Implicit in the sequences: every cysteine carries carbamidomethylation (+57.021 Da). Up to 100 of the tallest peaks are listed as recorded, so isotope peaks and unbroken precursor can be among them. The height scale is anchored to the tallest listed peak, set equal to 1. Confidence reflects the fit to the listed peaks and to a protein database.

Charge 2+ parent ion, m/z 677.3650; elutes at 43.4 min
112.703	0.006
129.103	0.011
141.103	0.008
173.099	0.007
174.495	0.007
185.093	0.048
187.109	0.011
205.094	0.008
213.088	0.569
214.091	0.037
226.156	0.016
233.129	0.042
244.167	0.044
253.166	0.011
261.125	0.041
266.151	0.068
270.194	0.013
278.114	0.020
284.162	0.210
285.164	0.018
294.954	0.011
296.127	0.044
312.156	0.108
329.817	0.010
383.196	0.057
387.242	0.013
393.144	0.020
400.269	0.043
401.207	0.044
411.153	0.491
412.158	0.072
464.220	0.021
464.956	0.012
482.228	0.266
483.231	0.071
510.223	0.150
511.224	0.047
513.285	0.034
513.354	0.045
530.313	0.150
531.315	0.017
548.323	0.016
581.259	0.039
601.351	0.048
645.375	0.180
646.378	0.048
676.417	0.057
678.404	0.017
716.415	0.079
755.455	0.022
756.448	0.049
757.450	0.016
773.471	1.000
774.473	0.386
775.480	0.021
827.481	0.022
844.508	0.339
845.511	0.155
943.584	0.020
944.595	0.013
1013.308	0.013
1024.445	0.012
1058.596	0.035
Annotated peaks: 244.167 y(2), 400.269 y(3), 513.354 y(4), 773.471 y(6), 387.242 y(6)^2+, 844.508 y(7), 943.584 y(8), 1058.596 y(9), 296.127 b(3), 411.153 b(4), 510.223 b(5), 581.259 b(6), 129.103 y(1)-H2O, 226.156 y(2)-H2O, 756.448 y(6)-NH3, 827.481 y(7)-NH3, 278.114 b(3)-H2O, 393.144 b(4)-H2O, 482.228 a(5), 185.093 SP internal, 213.088 PD internal, 233.129 PY-CO internal, 261.125 PY internal, 270.194 LR internal, 312.156 PDV internal, 383.196 PDVA internal, 530.313 PYLR internal, 214.091 PD internal 13C, 412.158 b(4) 13C, 483.231 a(5) 13C, 511.224 b(5) 13C, 531.315 PYLR internal 13C, 757.450 y(6)-NH3 13C, 774.473 y(6) 13C, 775.480 y(6) 13C2, 845.511 y(7) 13C, 944.595 y(8) 13C
Call: [Gln->pyro-Glu]-QSPDVAPYLRPK (99%)
Mods: cyclisation to pyroglutamate on the N-terminus; Theoretical neutral mass: 1352.7089 Da; Precursor error: +4.9 ppm; Explained intensity: 82%; Cleavages seen: 7 of 11; Organism: Homo sapiens; Measured neutral mass: 1352.715 Da; Stretches of unproven order: Q1-P3, P7-Y8, P11-K12

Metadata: Organism: Homo sapiens. enzyme=trypsin. Dissociation method: HCD.